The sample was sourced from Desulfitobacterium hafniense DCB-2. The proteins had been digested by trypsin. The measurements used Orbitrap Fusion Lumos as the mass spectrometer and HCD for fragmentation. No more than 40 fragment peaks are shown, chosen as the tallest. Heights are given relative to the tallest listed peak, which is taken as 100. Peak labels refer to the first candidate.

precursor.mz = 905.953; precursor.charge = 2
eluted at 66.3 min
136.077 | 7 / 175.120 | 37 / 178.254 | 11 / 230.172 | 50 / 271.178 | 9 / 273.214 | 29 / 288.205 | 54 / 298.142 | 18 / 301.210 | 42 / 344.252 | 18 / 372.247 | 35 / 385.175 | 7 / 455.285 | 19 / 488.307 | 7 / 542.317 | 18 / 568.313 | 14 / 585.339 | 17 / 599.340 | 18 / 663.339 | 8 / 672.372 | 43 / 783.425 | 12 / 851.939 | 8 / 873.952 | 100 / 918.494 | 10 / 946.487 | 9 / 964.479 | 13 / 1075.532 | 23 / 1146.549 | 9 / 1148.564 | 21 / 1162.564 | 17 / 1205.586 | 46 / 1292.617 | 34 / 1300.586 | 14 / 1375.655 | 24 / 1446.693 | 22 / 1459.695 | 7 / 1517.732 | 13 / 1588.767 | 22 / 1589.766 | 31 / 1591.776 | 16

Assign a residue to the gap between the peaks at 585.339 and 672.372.
A residue mass of 87.032, that of serine (S), matches the observed gap of 87.033.

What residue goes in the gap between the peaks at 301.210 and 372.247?
It works out to 71.037, which fits alanine (A) (residue mass 71.037).

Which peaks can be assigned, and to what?
y1	175.120
y2	288.205
y5	585.339
y6	672.372
y8	964.479
y10	1148.564
y11	1205.586
y12	1292.617
b1	301.210
b2	372.247
b5	663.339
y2-NH3	271.178
y5-NH3	568.313
y13-CH4SO	1375.655
y14-CH4SO	1446.693
b3-CH4SO	455.285
b4-CH4SO	542.317
b5-CH4SO	599.340
b7-CH4SO	783.425
b8-CH4SO	946.487
b9-CH4SO	1075.532
b10-CH4SO	1162.564
b13-CH4SO	1459.695
a1	273.214
a2	344.252
p-CH4SO^2+	873.952
int(PAE)	298.142
int(ESPA)	385.175
imm Y	136.077
whole tag	230.172

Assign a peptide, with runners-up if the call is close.
1. (tmt)-AAM(ox)SGPSYESPAEIR [99%]

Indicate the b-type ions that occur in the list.
b1, b2 and b5.

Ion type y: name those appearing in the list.
y1, y2, y5, y6, y8, y10, y11 and y12.